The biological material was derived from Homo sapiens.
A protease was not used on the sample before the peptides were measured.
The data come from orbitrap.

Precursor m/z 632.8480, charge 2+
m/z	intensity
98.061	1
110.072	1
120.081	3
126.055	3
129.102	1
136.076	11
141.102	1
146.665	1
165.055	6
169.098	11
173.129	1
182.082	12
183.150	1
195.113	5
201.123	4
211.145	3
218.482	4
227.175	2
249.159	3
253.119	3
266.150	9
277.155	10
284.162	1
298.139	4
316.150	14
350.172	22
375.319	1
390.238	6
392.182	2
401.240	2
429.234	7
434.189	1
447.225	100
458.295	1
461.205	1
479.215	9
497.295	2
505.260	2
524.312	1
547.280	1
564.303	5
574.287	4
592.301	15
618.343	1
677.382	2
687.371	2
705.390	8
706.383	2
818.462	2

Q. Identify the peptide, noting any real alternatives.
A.
* LSDIYIIPPAY, firm, 99%

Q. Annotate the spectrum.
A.
- 182.082: y1
- 253.119: y2
- 350.172: y3
- 447.225: y4
- 201.123: b2
- 316.150: b3
- 429.234: b4
- 592.301: b5
- 705.390: b6
- 818.462: b7
- 298.139: b3-H2O
- 574.287: b5-H2O
- 687.371: b6-H2O
- 173.129: a2
- 401.240: a4
- 564.303: a5
- 141.102: int(PA-CO)
- 169.098: int(PA)
- 183.150: int(IP-CO)
- 195.113: int(PP)
- 211.145: int(IP)
- 227.175: int(II)
- 249.159: int(IY-CO)
- 266.150: int(PPA)
- 277.155: int(IY)
- 390.238: int(IYI)
- 392.182: int(DIY)
- 479.215: int(SDIY)
- 136.076: imm. Y

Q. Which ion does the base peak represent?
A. That peak, m/z 447.225, is y4: the last 4 residues (PPAY), charge 1+.

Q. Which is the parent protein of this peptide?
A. Fanconi anemia group B protein (FANCB, Q8NB91), residues 223 to 233.

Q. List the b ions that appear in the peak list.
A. b2, b3, b4, b5, b6 and b7.